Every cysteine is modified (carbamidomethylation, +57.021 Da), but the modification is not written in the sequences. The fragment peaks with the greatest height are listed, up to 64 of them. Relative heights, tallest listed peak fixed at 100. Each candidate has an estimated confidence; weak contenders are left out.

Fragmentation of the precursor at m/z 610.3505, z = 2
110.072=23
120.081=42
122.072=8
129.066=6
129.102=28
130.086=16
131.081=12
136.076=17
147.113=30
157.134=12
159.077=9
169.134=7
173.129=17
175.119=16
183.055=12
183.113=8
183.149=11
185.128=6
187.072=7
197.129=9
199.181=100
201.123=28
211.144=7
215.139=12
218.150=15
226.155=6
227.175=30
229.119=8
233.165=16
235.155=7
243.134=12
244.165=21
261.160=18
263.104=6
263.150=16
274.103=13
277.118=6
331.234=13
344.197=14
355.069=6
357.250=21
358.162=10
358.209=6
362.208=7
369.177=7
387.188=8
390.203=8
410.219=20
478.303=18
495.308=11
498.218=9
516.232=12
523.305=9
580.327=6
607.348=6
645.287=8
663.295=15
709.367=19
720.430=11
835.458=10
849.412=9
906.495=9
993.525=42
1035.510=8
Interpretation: ILSADLEFIAK
Estimated probability: 0.99
Modifications: none
Formula: C57H94N12O17
Calculated monoisotopic mass: 1218.6860 Da
Precursor error: +0.4 ppm
Bond coverage: 9 of 10
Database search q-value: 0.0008
Precursor neutral mass: 1218.686 Da
Residues the ladder does not order: none
Peak identities: 147.113 -> y1 | 218.150 -> y2 | 331.234 -> y3 | 478.303 -> y4 | 607.348 -> y5 | 720.430 -> y6 | 835.458 -> y7 | 906.495 -> y8 | 993.525 -> y9 | 227.175 -> b2 | 129.102 -> y1-H2O | 130.086 -> y1-NH3 | 201.123 -> y2-NH3 | 199.181 -> a2 | 274.103 -> int. SAD | 358.162 -> int. DLE | 387.188 -> int. LSAD | 390.203 -> int. LEF | 120.081 -> imm. F

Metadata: Organisms in this study: Spodoptera frugiperda and Trichoplusia ni. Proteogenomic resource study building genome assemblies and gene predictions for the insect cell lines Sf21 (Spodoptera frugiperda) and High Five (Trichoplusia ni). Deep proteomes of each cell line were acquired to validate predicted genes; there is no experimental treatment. Conditions of this sample: strain: Sf21; material: cells; extract: tryptic peptides, high pH reversed-phase prefractionated; method: MaxQuant Andromeda peak list, HCD FTMS. Enzymatic digestion was performed using trypsin. Charge deconvolution was applied to those fragments whose charge was readable.